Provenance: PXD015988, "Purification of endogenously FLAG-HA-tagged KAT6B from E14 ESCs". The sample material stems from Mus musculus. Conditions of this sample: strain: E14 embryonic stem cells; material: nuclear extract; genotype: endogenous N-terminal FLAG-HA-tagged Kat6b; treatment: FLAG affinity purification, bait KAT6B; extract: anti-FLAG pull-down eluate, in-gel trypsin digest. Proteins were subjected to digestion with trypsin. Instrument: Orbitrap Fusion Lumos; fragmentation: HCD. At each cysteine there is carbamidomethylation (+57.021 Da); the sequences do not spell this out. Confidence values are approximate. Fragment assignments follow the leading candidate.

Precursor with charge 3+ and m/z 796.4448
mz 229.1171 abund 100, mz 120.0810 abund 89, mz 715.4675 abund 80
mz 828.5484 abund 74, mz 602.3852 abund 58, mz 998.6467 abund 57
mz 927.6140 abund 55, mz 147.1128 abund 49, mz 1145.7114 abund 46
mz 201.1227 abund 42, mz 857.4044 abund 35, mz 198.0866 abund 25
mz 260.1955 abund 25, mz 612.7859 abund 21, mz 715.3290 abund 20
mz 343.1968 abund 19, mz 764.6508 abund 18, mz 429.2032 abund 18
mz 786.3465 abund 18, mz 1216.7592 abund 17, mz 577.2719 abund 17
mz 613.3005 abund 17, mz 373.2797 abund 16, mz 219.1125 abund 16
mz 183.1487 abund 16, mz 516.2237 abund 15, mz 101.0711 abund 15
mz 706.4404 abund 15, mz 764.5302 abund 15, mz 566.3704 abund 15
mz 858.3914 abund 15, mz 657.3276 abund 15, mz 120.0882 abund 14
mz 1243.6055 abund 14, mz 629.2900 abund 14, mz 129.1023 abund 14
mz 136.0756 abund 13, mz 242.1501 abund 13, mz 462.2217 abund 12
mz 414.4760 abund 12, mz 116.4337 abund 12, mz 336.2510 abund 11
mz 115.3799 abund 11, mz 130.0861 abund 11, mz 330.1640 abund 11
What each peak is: y(1) +K 147.1128, y(2) +I 260.1955, y(3) +L 373.2797, y(5) +TQ 602.3852, y(6) +L 715.4675, y(7) +L 828.5484, y(8) +V 927.6140, y(9) +A 998.6467, y(10) +F 1145.7114, y(11) +A 1216.7592, b(2) +VE 229.1171, b(3) +T 330.1640, b(5) +DA 516.2237, b(7) +AQ 715.3290, b(8) +A 786.3465, b(9) +A 857.4044, y(1)-H2O 129.1023, y(1)-NH3 130.0861, a(2) 201.1227, int AF 219.1125, int QL 242.1501, int LTQ 343.1968, Q immonium 101.0711, F immonium 120.0810
Possible identities: {"VETDAAQAAVQSAFAVLLTQLIK": "very high"}
Mods: none
Intensity explained: 74%
Bond coverage: 16 of 22
Observed mass: 2386.313 Da
Residues the ladder does not order: V1-E2, D4-A5, A6-Q7, V10-S12, T19-Q20